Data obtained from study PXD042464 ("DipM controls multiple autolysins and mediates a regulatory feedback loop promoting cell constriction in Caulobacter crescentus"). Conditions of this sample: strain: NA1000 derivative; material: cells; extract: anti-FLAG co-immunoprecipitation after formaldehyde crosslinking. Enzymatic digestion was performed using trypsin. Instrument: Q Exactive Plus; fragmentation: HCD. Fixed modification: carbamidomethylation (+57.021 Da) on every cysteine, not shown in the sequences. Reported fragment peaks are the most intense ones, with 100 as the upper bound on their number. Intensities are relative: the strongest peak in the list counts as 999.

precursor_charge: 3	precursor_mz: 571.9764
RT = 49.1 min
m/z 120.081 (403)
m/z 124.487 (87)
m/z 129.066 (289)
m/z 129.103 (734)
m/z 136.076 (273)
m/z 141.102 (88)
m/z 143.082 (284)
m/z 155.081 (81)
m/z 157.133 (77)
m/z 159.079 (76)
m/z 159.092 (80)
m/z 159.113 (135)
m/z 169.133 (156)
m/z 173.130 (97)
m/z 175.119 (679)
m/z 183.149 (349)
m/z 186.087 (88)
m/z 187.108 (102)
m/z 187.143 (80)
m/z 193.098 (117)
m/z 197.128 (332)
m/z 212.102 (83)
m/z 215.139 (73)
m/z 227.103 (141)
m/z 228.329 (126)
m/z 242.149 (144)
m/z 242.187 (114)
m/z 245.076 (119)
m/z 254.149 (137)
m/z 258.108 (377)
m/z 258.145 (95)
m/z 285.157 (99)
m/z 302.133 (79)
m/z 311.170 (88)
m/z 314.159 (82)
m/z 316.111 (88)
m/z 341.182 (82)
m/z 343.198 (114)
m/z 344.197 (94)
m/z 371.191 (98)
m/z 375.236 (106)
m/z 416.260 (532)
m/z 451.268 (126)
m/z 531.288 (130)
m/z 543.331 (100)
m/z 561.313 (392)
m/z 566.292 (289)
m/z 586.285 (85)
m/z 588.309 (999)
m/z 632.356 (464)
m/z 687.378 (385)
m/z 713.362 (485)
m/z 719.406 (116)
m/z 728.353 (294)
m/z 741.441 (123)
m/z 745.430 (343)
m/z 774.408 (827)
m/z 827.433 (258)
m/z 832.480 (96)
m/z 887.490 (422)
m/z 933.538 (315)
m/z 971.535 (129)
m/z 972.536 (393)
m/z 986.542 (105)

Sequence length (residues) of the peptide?
It contains 18 residues.

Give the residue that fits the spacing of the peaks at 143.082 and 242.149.
Gap of 99.067 observed, consistent with residue mass 99.068 for valine (V).

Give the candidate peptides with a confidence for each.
{"AAVSDVGQVLSVGDGIAR": "99%"}

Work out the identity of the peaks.
175.119 y_1; 416.260 y_4; 531.288 y_5; 588.309 y_6; 687.378 y_7; 774.408 y_8; 887.490 y_9; 143.082 b_2; 242.149 b_3; 728.353 b_8; 827.433 b_9; 311.170 b_4-H2O; 258.145 internal-AVS; 285.157 internal-VGQ; 302.133 internal-VSD

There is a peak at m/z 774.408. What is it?
The peak at m/z 774.408 belongs to y_8, i.e. the last 8 residues (SVGDGIAR), charge 1+.

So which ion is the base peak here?
The annotation at m/z 588.309 is y_6, which stands for the last 6 residues (GDGIAR), charge 1+.

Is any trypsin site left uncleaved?
There are none.